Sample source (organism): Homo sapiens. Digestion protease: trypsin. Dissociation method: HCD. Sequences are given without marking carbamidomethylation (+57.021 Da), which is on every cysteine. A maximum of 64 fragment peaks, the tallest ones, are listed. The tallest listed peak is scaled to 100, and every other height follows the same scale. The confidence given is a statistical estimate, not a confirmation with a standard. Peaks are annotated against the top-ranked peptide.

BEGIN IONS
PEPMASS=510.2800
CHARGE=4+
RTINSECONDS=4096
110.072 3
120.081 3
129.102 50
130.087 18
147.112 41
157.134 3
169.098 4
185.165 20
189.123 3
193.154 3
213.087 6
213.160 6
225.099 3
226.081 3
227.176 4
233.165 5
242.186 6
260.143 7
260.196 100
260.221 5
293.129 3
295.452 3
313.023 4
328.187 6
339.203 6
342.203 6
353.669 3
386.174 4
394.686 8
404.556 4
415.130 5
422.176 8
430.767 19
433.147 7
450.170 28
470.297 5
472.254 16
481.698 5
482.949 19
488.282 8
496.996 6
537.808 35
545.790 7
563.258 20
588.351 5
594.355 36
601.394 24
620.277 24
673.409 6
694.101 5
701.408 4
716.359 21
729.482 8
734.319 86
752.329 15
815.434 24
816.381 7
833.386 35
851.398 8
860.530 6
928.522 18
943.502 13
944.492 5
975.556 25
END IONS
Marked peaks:
mz,ion
110.072,imm(H)
129.102,y1-18
130.087,y1-17
147.112,y1
185.165,int(VL-28)
213.160,int(VL)
225.099,int(SH)
226.081,b2-18
227.176,int(LI)
242.186,y2-18
260.143,int(MK)
260.196,y2
328.187,int(LVD)
342.203,int(LID)
430.767,y7(2+)
450.170,b4-18
470.297,y4-18
488.282,y8(2+)
537.808,y9(2+)
563.258,b5-18
594.355,y10(2+)
601.394,y5
620.277,b6-18
729.482,y6
734.319,b7-18
752.329,b7
833.386,b8-18
851.398,b8
860.530,y7
975.556,y8
Potential peptides:
* ENSHLGNVLVDMKLIDIK (prob. 99%)
Formula: C89H152N24O28S | Calculated mass: 2037.0929 Da | Matched intensity: 73% | Taxon: Homo sapiens | Neutral mass: 2037.091 Da | Residues whose order the peaks leave open: E1-N7, L14-D16